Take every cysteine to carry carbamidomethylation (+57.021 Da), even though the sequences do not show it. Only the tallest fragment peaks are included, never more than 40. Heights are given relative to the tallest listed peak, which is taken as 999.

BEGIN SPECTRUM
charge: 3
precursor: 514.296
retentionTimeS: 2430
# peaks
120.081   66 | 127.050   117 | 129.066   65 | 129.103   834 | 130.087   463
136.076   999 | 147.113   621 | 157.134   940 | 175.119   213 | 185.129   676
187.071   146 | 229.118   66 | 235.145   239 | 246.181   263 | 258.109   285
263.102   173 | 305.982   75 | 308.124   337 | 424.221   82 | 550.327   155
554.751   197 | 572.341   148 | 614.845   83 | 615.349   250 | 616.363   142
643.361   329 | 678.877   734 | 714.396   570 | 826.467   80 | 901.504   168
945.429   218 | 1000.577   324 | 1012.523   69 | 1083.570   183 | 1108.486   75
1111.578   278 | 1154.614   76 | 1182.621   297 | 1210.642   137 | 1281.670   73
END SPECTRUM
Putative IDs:
1. IAAGEVVERPSSVVK, very strong, 99%
Formula: C67H117N19O22
Monoisotopic mass: 1539.8621 Da
Matched intensity: 62%
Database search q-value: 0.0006
Source protein: DNA mismatch repair protein MutL (mutL, Q187T7)
Protein's organism: Clostridioides difficile
Neutral mass: 1539.866 Da
Order not fixed by the main ion series: E8-R9, P10-V13
Fragment matches:
129.066: int AG
129.103: y1-H2O
130.087: y1-NH3
147.113: y1
157.134: a2
185.129: b2
187.071: int GE
229.118: int EV
246.181: y2
258.109: int AGE
424.221: b5-H2O
550.327: y10++
614.845: y11++
616.363: y6
643.361: y12++
678.877: y13++
714.396: y14++
901.504: y8
1000.577: y9

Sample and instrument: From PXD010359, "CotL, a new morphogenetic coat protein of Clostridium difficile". Organism of origin: Clostridioides difficile 630. Sample conditions: strain: 630; material: spores; extract: total spore proteins, urea 8 M. Proteins were subjected to digestion with trypsin. Run on Q Exactive HF, fragmented with HCD.